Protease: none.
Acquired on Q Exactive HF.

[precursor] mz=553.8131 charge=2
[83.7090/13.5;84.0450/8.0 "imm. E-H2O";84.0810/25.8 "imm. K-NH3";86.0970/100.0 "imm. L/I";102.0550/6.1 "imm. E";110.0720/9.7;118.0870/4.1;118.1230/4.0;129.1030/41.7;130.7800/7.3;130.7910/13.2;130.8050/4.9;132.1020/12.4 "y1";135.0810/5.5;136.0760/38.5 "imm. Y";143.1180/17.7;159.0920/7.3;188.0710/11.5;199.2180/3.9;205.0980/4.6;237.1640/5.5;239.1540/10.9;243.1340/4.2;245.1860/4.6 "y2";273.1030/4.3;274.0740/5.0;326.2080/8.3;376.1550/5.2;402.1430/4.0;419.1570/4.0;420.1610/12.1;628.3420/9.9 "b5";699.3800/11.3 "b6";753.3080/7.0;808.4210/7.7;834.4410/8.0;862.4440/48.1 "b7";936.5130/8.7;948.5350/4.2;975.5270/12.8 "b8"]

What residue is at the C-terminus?
Leucine or isoleucine (L/I)

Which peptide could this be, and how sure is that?
KRVEDAYIL, 0.98

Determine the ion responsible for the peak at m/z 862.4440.
The m/z 862.4440 peak is b7, meaning the first 7 residues (KRVEDAY), charge 1+.

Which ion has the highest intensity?
Identity of m/z 86.0970: imm. L/I - the immonium ion of leucine or isoleucine.

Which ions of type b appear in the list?
b5, b6, b7 and b8.

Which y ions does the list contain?
y1 and y2.